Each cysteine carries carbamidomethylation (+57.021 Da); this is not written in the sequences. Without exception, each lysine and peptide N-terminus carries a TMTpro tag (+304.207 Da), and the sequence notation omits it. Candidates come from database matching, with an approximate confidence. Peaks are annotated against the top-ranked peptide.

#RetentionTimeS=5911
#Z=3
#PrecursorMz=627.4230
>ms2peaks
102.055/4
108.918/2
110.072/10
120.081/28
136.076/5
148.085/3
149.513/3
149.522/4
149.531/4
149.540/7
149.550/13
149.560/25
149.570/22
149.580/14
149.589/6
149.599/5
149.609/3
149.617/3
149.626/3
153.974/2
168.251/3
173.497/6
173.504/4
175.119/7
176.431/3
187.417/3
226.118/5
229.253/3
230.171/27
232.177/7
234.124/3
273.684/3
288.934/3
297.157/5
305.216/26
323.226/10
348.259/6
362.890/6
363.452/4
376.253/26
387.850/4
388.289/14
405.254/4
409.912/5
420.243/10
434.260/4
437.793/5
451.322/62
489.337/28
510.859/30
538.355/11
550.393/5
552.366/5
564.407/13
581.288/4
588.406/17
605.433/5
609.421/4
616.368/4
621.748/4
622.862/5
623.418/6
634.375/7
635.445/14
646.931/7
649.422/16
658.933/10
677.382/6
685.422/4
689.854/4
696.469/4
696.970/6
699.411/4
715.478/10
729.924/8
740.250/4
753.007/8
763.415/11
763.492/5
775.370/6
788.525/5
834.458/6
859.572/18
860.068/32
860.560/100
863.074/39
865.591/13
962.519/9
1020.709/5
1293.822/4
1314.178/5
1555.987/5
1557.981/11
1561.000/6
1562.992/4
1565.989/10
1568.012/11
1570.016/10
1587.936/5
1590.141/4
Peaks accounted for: 451.32 = y1 +K, 564.41 = y2 +I, 635.45 = y3 +A, 860.56 = y5 +PQ, 646.93 = y6^2 +K, 696.47 = y7^2 +V, 753.01 = y8^2 +L, 376.25 = b1 +A, 489.34 = b2 +L, 588.41 = b3 +V, 1020.71 = b4 +K, 510.86 = b4^2, 623.42 = b6^2 +PQ, 658.93 = b7^2 +A, 715.48 = b8^2 +I, 348.26 = a1, 621.75 = p-17^3, 297.16 = internal-PQA, 305.22 = intact tag, 696.97 = y7^2 iso1
Candidates:
1. ALVKPQAIK	99%
Chemical formula: C69[13C]21H157N15[15N]6O20; Calculated monoisotopic mass: 1879.2440 Da; Mass error: +1.7 ppm; Intensity explained: 38%; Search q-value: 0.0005; Neutral mass: 1879.247 Da; Order not fixed by the main ion series: P5-Q6

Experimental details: Sample source (organism): Mus musculus. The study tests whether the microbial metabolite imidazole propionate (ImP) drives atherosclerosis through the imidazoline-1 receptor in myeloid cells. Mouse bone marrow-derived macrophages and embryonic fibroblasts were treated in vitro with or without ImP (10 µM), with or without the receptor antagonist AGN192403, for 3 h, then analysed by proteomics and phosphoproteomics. Proteins were digested with trypsin. Acquisition: HCD on Orbitrap Fusion.